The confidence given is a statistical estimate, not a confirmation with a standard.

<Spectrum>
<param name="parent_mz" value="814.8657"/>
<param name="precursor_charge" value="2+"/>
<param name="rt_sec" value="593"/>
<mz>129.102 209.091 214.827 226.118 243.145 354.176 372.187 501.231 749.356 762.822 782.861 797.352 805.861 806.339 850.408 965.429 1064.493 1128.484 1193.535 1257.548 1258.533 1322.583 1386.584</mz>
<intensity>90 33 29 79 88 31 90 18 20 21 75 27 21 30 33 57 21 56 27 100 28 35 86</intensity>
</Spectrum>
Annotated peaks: {"129.102": "y(1)-H2O", "226.118": "b(2)-NH3", "243.145": "b(2)", "354.176": "b(3)-H2O", "372.187": "b(3)", "501.231": "b(4)", "749.356": "y(6)", "782.861": "precursor-CH4SO²⁺", "805.861": "precursor-H2O²⁺", "806.339": "precursor-NH3²⁺", "850.408": "y(7)", "965.429": "y(8)", "1064.493": "y(9)-CH4SO", "1128.484": "y(9)", "1193.535": "y(10)-CH4SO", "1257.548": "y(10)", "1322.583": "y(11)-CH4SO", "1386.584": "y(11)"}
Best candidate: NKEEYDTQM[+15.9949]QQAK
Confidence in the match: 99%
Other contenders: nothing close
PTMs: oxidation on M9 | Elemental formula: C66H105N19O27S | Theoretical neutral mass: 1627.7148 Da | Intensity explained: 87% | Cleavages seen: 6 of 12 | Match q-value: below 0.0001 | Protein: Uncharacterized protein (100118242, A0A7M7G364) | Protein positions: 142-154 | Taxon: Nasonia vitripennis

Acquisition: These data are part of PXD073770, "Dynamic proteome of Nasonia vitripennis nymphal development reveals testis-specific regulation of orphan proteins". The analysed material came from Nasonia vitripennis. Peptides were generated by digestion with trypsin. Instrument: Q Exactive HF.